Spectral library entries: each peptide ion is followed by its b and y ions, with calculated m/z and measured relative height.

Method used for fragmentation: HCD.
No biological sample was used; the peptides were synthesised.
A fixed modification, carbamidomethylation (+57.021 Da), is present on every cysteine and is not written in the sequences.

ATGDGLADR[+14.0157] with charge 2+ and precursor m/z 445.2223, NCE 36
173.092   290 b2+
189.135   650 y1+
230.114   30 b3+
304.162   110 y2+
345.140   10 b4+
375.199   590 y3+
488.283   160 y4+
545.304   1000 y5+
660.331   280 y6+
717.353   870 y7+
818.400   50 y8+

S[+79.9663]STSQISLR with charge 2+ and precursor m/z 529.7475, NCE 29
175.119   220 y1+
255.038   80 b2+
288.203   140 y2+
308.692   40 y5++
352.208   30 y6++
356.085   40 b3+
375.235   1000 y3+
488.319   950 y4+
616.378   670 y5+
703.410   1000 y6+
804.457   250 y7+

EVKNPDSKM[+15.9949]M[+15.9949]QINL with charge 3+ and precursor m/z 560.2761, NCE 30
132.102   700 y1+
229.118   840 b2+
246.145   1000 y2+
357.213   130 b3+
359.229   60 y3+
455.230   100 y7++
471.256   380 b4+
556.260   80 y9++
596.770   280 b10++
660.800   630 b11++
661.808   160 y11++
683.336   160 b6+
725.855   120 y12++
770.368   40 b7+
774.363   340 b13++
898.463   30 b8+
996.485   40 y8+

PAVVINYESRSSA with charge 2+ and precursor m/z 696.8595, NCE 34
169.097   1000 b2+
268.166   880 b3+
367.234   310 b4+
507.252   180 y5+
636.295   130 y6+
799.358   200 y7+
913.401   550 y8+
1026.485   650 y9+
1125.553   500 y10+
1224.622   240 y11+
1295.659   130 y12+

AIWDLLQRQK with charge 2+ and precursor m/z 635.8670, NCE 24
147.113   70 y1+
185.128   100 b2+
275.171   40 y2+
371.208   30 b3+
393.253   30 y6++
431.272   120 y3+
486.235   210 b4+
498.785   20 b8++
543.806   1000 y8++
559.331   150 y4+
562.814   20 b9++
599.319   130 b5+
600.348   120 y9++
672.415   220 y5+
712.403   90 b6+
785.499   260 y6+
900.526   220 y7+
996.562   80 b8+
1086.605   220 y8+
1124.621   70 b9+

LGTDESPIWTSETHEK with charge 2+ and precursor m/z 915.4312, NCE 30
147.113   10 y1+
171.113   70 b2+
272.160   30 b3+
276.155   40 y2+
387.187   80 b4+
413.214   110 y3+
514.262   170 y4+
516.230   40 b5+
603.262   80 b6+
614.304   130 y10++
643.305   70 y5+
657.820   30 y11++
700.315   40 b7+
730.337   210 y6+
813.399   70 b8+
830.378   30 y14++
831.384   380 y7+
858.889   30 y15++
999.478   90 b9+
1017.464   570 y8+
1100.526   20 b10+
1130.548   100 y9+
1227.600   1000 y10+
1314.632   310 y11+
1443.675   80 y12+

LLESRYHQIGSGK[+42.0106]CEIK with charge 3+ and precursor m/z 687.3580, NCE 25
147.113   90 y1+
227.175   80 b2+
260.197   90 y2+
450.240   70 b7++
514.270   1000 b8++
570.812   570 b9++
581.300   100 y10++
599.322   190 b10++
642.838   60 b11++
756.402   70 b13++
776.397   70 y6+
852.928   110 y14++
863.429   80 y7+
899.473   320 b7+
900.939   300 b15++
917.449   930 y15++
920.451   630 y8+
973.991   240 y16++
1033.535   240 y9+